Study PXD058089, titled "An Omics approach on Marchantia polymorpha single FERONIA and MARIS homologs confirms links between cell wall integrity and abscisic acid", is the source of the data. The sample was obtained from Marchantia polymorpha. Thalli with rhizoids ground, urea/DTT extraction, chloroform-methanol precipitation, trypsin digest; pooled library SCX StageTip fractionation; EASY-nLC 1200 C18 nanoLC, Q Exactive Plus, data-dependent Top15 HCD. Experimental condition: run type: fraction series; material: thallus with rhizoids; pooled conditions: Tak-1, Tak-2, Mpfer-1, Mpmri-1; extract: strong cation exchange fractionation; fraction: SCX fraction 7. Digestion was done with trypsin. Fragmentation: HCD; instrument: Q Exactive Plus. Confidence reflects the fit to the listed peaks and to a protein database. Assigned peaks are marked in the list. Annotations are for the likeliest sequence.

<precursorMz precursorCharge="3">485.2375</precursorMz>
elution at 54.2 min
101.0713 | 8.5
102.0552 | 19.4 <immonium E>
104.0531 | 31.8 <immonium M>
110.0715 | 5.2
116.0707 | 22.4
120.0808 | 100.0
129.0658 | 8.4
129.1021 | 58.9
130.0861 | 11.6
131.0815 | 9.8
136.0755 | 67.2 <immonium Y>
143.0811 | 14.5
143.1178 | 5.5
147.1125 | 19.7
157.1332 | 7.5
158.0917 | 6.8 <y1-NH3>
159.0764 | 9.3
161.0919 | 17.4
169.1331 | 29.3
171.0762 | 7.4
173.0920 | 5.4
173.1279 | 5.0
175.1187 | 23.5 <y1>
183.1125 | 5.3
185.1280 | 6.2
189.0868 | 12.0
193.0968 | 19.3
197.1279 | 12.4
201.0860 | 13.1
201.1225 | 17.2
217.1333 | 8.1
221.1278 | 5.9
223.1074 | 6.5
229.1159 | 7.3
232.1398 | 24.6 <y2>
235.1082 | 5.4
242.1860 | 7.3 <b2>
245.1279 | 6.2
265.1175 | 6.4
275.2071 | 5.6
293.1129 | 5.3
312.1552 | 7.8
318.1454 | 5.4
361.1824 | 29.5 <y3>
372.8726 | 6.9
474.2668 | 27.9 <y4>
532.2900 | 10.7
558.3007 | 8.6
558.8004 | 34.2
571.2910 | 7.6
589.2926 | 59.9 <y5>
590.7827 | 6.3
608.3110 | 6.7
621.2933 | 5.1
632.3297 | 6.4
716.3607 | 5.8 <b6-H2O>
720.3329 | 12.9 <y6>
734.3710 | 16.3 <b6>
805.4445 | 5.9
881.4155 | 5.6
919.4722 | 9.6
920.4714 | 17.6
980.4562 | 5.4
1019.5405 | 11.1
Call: LKEAEYMDLEGR, 0.98
Modifications: none
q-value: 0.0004
Residues whose order the peaks leave open: L1-K2, E3-Y6